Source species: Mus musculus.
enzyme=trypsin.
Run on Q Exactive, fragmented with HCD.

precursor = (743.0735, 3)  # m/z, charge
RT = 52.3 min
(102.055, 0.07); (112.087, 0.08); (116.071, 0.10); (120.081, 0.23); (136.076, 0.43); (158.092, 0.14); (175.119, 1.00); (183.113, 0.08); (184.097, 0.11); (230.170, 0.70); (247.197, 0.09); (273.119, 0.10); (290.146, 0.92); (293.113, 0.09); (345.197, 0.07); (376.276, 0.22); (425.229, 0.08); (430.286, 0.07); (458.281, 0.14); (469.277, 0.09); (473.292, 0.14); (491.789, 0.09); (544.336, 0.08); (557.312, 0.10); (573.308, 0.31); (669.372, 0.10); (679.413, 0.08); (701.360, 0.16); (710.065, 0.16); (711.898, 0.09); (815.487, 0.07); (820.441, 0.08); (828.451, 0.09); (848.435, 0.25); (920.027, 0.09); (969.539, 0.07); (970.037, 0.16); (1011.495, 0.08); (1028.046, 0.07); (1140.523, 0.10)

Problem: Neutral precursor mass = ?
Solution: 2226.199 Da, i.e. (m/z − 1.00728) × 3.

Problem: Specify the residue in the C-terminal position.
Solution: Arginine (R).

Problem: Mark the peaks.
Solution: y1 = 175.119 | y2 = 290.146 | whole tag = 230.170 | Imm-Y = 136.076 | b2 = 573.308 | b5 = 848.435 | Imm-F = 120.081 | b12^2 iso1 = 970.037 | b4 = 701.360 | y1-NH3 = 158.092 | int(K[TMT6plex]D) = 473.292 | b1 = 458.281 | y2-NH3 = 273.119 | int(YE) = 293.113 | y7^2 = 544.336 | Imm-R-NH3 = 112.087 | b6 = 1011.495 | a5 = 820.441 | Imm-E = 102.055 | b12^2 = 969.539 | a1 = 430.286

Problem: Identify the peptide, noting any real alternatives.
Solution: [TMT6plex]-K[Succinyl]DAGFYEVILK[TMT6plex]DDR [high]

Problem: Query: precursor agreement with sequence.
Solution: With a calculated m/z of 743.0719, the error comes to +2.2 ppm.

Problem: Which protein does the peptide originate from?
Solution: Myomesin-1 (Myom1, Q62234), residues 1403 to 1416.